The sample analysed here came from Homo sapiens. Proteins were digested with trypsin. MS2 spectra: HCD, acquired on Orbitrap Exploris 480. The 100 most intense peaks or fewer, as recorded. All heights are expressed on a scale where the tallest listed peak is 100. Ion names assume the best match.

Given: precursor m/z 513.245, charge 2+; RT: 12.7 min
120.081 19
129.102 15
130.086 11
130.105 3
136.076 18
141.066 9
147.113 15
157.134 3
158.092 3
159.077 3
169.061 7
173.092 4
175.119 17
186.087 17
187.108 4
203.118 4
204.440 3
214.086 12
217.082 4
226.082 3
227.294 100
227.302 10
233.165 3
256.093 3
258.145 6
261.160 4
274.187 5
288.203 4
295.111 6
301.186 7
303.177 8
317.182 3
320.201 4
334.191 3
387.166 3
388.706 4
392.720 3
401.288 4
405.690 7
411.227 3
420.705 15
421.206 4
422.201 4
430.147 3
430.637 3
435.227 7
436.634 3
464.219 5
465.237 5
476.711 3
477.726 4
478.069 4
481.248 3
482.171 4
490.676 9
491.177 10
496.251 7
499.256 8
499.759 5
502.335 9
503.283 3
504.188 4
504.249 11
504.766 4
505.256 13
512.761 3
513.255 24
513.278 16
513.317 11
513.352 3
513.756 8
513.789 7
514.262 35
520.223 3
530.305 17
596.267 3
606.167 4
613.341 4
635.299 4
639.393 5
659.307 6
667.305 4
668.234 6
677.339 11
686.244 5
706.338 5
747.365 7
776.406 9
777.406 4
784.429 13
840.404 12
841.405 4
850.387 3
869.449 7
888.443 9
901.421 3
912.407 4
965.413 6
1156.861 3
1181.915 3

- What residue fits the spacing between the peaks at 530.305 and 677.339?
  Delta = 147.034; match: methionine (M) with oxidation (residue mass 147.035).

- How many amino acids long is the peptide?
  8 residues.

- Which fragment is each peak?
  y1 +R at 175.119 | y2 +Q at 303.177 | y4 +NL at 530.305 | y5 +M[+15.9949] at 677.339 | y6 +Y at 840.404 | y6^2 at 420.705 | y7^2 +N at 477.726 | b2 +AN at 186.087 | y5-64 at 613.341 | y6-64 at 776.406 | y6-64^2 at 388.706 | b2-17 at 169.061 | a2 at 158.092 | p-64^2 at 481.248 | imm(Y) at 136.076 | y6^2 M+1 at 421.206 | y6-64 M+1 at 777.406 | y6 M+1 at 841.405

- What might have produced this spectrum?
  ANYM[+15.9949]NLQR
Assignment confidence: confident, 99%

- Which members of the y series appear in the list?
  y1, y2, y4, y5, y6 and y7.

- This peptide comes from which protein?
  Complement C3 (C3, P01024), residues 1178 to 1185.

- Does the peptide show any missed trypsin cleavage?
  Zero.

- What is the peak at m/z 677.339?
  The annotation at m/z 677.339 is y5, which stands for the last 5 residues (MNLQR), charge 1+.